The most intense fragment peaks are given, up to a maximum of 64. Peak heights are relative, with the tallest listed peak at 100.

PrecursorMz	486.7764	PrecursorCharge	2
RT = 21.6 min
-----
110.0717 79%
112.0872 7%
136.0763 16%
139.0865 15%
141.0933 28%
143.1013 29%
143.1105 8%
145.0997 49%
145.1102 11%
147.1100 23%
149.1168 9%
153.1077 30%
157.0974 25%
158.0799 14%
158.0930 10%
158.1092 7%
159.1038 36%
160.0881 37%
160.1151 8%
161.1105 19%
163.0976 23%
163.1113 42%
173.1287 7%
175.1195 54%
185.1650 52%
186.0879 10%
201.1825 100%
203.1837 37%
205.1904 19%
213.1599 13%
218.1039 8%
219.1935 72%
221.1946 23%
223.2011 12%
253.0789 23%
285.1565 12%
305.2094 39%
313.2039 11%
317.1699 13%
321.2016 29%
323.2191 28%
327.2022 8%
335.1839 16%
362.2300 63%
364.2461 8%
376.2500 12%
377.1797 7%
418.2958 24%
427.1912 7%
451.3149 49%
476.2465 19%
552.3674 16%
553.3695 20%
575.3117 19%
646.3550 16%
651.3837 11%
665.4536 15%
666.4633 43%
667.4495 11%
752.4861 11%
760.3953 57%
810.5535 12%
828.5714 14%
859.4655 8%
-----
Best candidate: IVNAVVSDR - very strong
PTMs: none; Elemental formula: C41H73N13O14; Error: -1.8 ppm; Matched intensity: 17%; Bond coverage: 7 of 8; Source protein: Putative basement membrane-specific heparan sulfate proteoglycan core protein isoform X11 (C7M84_005268, A0A3R7SUV3); Location: 960-968; Organism: Penaeus vannamei; Measured neutral mass: 971.538 Da
Fragment matches: 112.0872 is imm R-NH3, 158.0930 is y(1)-NH3, 175.1195 is y(1), 185.1650 is a(2), 213.1599 is b(2), 327.2022 is b(3), 377.1797 is y(3), 476.2465 is y(4), 575.3117 is y(5), 646.3550 is y(6), 760.3953 is y(7), 859.4655 is y(8)

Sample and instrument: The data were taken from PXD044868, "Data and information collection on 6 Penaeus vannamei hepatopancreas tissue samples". The specimen is from Penaeus vannamei. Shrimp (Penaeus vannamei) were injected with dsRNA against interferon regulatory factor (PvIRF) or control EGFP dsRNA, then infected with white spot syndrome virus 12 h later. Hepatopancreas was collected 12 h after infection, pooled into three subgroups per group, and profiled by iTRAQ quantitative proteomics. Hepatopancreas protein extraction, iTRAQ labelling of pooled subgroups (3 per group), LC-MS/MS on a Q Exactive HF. The proteins were cleaved with trypsin. Which instrument? Q Exactive HF.